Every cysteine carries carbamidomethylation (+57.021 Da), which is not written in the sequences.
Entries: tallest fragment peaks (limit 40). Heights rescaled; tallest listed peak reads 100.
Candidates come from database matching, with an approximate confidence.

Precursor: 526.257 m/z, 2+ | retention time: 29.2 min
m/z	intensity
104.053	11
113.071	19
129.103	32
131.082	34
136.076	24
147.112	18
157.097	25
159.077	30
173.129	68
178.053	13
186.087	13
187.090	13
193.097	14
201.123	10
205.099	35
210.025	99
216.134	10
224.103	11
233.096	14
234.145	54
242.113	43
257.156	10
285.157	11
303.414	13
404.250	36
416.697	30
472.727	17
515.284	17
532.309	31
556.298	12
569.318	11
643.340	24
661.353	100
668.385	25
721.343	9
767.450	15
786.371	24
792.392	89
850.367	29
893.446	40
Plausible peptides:
1. ASTMEQGISK, 99%
Formula: C42H74N12O17S | Theoretical neutral mass: 1050.5016 Da | Share of listed intensity explained: 63% | Bond coverage: 7 of 9 | Stretches of unproven order: A1-S2, G7-I8
Annotated peaks:
104.053	11	imm(M)
113.071	19	?
129.103	32	y1-H2O
131.082	34	a2
136.076	24	?
147.112	18	y1
157.097	25	?
159.077	30	b2
173.129	68	int(IS-CO)
178.053	13	?
186.087	13	int(QG)
187.090	13	?
193.097	14	?
201.123	10	int(IS)
205.099	35	int(TM-CO)
210.025	99	?
216.134	10	y2-H2O
224.103	11	?
233.096	14	int(TM)
234.145	54	y2
242.113	43	b3-H2O
257.156	10	?
285.157	11	?
303.414	13	?
404.250	36	y4
416.697	30	?
472.727	17	?
515.284	17	y5-NH3
532.309	31	y5
556.298	12	?
569.318	11	?
643.340	24	y6-H2O
661.353	100	y6
668.385	25	?
721.343	9	?
767.450	15	?
786.371	24	?
792.392	89	y7
850.367	29	?
893.446	40	y8

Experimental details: The peptides come from proteins digested with trypsin. Instrument: Q Exactive; fragmentation: HCD.